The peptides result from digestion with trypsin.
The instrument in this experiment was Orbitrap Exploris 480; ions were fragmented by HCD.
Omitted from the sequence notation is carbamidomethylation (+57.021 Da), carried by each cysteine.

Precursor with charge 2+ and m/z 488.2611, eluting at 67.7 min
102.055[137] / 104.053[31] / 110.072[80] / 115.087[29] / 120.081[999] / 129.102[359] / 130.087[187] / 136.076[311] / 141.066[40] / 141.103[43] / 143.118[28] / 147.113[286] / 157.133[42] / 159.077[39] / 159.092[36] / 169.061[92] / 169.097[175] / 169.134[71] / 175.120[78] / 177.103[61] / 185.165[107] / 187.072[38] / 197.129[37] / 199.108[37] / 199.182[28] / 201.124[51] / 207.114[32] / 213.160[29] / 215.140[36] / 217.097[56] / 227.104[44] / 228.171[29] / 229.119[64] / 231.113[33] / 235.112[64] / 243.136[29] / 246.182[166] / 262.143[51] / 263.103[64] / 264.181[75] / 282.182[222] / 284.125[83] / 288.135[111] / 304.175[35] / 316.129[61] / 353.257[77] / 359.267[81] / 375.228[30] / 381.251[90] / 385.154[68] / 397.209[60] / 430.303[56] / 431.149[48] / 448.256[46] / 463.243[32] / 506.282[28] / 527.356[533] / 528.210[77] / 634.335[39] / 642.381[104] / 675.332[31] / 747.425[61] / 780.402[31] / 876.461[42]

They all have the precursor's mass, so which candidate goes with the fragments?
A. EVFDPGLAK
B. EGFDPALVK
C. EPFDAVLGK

B, EGFDPALVK.

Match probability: 99%
Fragment matches: 102.06: a1, 120.08: imm(F), 129.10: y1-H2O, 130.09: y1-NH3, 141.10: int PA-CO, 147.11: y1, 159.08: a2, 169.06: b2-H2O, 169.10: int PA, 185.17: int LV-CO, 187.07: b2, 213.16: int LV, 228.17: y2-H2O, 246.18: y2, 263.10: int FD, 264.18: y5++, 282.18: int PAL, 284.13: int DPA, 316.13: b3-H2O, 359.27: y3, 381.25: int PALV, 397.21: int DPAL, 430.30: y4, 527.36: y5, 528.21: b5-H2O, 642.38: y6